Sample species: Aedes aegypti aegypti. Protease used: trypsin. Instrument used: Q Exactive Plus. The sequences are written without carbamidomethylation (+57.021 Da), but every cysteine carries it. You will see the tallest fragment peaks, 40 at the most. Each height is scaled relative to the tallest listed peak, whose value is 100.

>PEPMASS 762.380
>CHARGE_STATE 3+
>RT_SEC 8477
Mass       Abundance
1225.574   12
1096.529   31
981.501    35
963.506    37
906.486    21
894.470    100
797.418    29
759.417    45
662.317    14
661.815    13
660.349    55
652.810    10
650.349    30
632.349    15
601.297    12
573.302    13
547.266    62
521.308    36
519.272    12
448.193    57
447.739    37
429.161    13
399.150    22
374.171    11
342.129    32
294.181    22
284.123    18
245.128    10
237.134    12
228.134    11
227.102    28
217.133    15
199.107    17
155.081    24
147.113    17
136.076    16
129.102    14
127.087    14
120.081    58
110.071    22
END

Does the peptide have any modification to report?
Nope.

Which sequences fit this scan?
YFHVIVFGPEDSPFEGGLFK (99%)

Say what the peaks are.
ion	m/z
y1 +K	147.113
y2 +F	294.181
y5 +GGL	521.308
y6 +E	650.349
y7 +F	797.418
y8 +P	894.470
y8²⁺	447.739
y9 +S	981.501
y10 +D	1096.529
y11 +E	1225.574
y12²⁺ +P	661.815
b3 +YFH	448.193
b4 +V	547.266
b5 +I	660.349
b6 +V	759.417
b7 +F	906.486
b8 +G	963.506
y1-H2O	129.102
a4	519.272
a5	632.349
int GP-CO	127.087
int GP	155.081
int PE-CO	199.107
int PF-CO	217.133
int PE	227.102
int GGL	228.134
int HV	237.134
int PF	245.128
int GPE	284.123
int PED	342.129
int PFE	374.171
int GPED	399.150
int PEDS	429.161
int PFEGGL	601.297
imm. H	110.071
imm. F	120.081
imm. Y	136.076
y12²⁺ iso1	662.317